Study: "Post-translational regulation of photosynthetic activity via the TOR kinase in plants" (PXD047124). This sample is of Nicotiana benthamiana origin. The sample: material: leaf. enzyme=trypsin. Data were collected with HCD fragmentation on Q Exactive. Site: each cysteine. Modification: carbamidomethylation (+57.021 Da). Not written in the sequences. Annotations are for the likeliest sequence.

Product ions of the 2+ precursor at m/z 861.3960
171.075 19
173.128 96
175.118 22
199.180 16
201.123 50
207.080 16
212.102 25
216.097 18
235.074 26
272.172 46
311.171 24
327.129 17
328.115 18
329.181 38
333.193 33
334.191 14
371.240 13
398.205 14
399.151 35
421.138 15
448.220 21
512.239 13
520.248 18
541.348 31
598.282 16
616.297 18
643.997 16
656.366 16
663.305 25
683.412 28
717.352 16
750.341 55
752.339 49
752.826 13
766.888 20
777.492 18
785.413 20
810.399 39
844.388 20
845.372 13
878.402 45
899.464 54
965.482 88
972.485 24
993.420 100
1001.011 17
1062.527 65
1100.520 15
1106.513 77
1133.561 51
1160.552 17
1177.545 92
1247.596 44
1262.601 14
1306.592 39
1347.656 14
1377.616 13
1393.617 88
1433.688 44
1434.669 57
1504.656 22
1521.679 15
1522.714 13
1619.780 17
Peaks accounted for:
333.193,y2
448.220,y3
663.305,y5
750.341,y6
878.402,y7
993.420,y8
1106.513,y9
1177.545,y10
1306.592,y11
1393.617,y12
1521.679,y13
201.123,b2
329.181,b3
616.297,b6
1504.656,y13-NH3
752.339,y13-H2O++
752.826,y13-NH3++
311.171,b3-H2O
398.205,b4-H2O
598.282,b6-H2O
173.128,a2
216.097,int. QS
Top hit: TVQSEALDQSSQDWK
ID confidence: 90%
Formula: C72H112N20O29 | Share of listed intensity explained: 46% | Bond coverage: 11 of 14 | Residues whose order the peaks leave open: T1-V2, S11-Q12, W14-K15
Looks chimeric with: M[+15.9949]SGECAPNVSVSVSTSHTTISGGGSR (3+), giving y1 175.118, b2 235.074, b4 421.138, y6 520.248, y10 972.485, y13 1247.596, y15 1433.688